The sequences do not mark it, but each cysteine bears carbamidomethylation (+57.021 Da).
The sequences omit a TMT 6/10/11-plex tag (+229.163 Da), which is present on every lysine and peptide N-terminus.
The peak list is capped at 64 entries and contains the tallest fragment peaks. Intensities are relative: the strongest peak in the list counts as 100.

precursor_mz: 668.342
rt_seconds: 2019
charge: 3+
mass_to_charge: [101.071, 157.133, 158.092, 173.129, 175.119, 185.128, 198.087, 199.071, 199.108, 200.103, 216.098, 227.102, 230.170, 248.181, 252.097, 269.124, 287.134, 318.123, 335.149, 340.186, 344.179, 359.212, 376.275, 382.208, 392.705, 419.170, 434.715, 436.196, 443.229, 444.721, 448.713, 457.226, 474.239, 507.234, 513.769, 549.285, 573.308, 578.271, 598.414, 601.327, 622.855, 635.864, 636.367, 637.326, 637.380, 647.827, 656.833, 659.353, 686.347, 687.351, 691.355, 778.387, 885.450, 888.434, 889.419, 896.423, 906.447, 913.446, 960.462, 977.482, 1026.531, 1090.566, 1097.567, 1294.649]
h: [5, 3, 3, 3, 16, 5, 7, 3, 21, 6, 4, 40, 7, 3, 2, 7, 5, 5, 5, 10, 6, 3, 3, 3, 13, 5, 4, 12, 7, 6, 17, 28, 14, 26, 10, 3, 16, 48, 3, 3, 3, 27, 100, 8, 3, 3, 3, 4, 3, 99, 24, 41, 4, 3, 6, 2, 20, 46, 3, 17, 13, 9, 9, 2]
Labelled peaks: 175.119 (y1+) | 335.149 (y2+) | 436.196 (y3+) | 507.234 (y4+) | 578.271 (y5+) | 691.355 (y6+) | 778.387 (y7+) | 906.447 (y8+) | 977.482 (y9+) | 1090.566 (y10+) | 359.212 (b1+) | 474.239 (b2+) | 573.308 (b3+) | 687.351 (b4+) | 913.446 (b6+) | 1026.531 (b7+) | 1097.567 (b8+) | 158.092 (y1-NH3+) | 318.123 (y2-NH3+) | 419.170 (y3-NH3+) | 888.434 (y8-H2O+) | 889.419 (y8-NH3+) | 444.721 (y8-H2O++) | 960.462 (y9-NH3+) | 896.423 (b6-NH3+) | 1294.649 (b10-H2O+) | 659.353 (a4+) | 885.450 (a6+) | 157.133 (int(LA-CO)) | 185.128 (int(LA)) | 198.087 (int(QS-H2O)) | 199.108 (int(PE-CO)) | 200.103 (int(AQ)) | 216.098 (int(QS)) | 227.102 (int(PE)) | 269.124 (int(AQS-H2O)) | 287.134 (int(AQS)) | 340.186 (int(PEL)) | 101.071 (immonium Q) | 230.170 (tag ion)
Proposed sequence: EDVNPELAQSIAATCR (almost certain, 99%)
Mods: only the fixed ones | Molecular formula: C80[13C]4H140N23[15N]O30S | Calculated monoisotopic mass: 2001.9992 Da | Share of listed intensity explained: 69% | Backbone bonds with an ion: 14 of 15 | Protein's organism: Oceanidesulfovibrio marinus | Stretches of unproven order: P5-E6

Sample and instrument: The origin of the sample is Oceanidesulfovibrio marinus. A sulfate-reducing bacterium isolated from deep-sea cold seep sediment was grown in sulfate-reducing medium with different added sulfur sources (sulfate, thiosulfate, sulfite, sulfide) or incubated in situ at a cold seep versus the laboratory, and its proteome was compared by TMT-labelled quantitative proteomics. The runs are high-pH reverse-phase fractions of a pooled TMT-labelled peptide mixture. Experimental condition: run type: fraction series; strain: CS1; material: cells. The enzyme used for digestion was trypsin. Instrument: Q Exactive Plus; fragmentation: HCD.